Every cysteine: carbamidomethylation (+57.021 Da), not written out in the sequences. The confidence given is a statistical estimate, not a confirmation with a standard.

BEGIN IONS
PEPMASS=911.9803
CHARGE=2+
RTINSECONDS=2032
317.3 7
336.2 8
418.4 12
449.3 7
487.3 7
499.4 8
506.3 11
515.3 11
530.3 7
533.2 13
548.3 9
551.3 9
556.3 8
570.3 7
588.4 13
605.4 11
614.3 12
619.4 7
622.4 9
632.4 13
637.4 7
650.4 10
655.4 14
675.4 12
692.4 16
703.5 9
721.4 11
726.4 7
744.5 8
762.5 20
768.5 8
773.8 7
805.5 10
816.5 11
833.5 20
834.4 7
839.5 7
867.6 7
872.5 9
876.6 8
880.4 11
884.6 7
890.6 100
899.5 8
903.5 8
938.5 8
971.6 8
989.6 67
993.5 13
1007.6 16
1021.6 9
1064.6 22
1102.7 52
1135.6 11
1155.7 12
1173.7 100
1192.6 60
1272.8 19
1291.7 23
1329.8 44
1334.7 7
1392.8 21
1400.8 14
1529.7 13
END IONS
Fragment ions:
| m/z | ion |
|---|---|
| 890.6 | y10 |
| 1173.7 | y13 |
| 989.6 | y11 |
| 1102.7 | y12 |
| 1329.8 | y15 |
| 762.5 | y8 |
| 833.5 | y9 |
| 1272.8 | y14 |
| 1400.8 | y16 |
| 632.4 | b7-H2O |
| 588.4 | y6 |
| 533.2 | b6-H2O |
| 675.4 | y7 |
| 418.4 | y4 |
| 1155.7 | y13-H2O |
| 721.4 | b8 |
| 816.5 | y9-NH3 or b9-H2O |
| 650.4 | b7 |
| 622.4 | a7 |
| 551.3 | b6 |
| 872.5 | y10-H2O |
| 744.5 | y8-H2O or y17++ |
| 971.6 | y11-H2O |
| 336.2 | b3 |
| 834.4 | b9 |
| 570.3 | y6-H2O |
| 317.3 | y3 |
Rank 1: GYDSAGVALVGASSGLTVAK
Probability correct: 99%
Chemical formula: C79H131N21O28
Theoretical neutral mass: 1821.9472 Da
Mass error: -0.7 ppm
Explained intensity: 59%
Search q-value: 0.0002
Measured neutral mass: 1821.946 Da

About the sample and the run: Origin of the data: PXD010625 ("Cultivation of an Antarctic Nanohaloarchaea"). Recorded for this sample: run type: fraction series; organism: Candidatus Nanohaloarchaeum antarcticus with Halorubrum lacusprofundi (enrichment co-culture); material: cells (whole cell protein extract); extract: SDS-PAGE gel slice, in-gel trypsin digest; fraction: gel slice 52-95 kDa. Proteolysis was carried out with trypsin. MS used: Orbitrap Fusion Lumos. Fragments were measured at unit resolution, so match them within 0.5 m/z.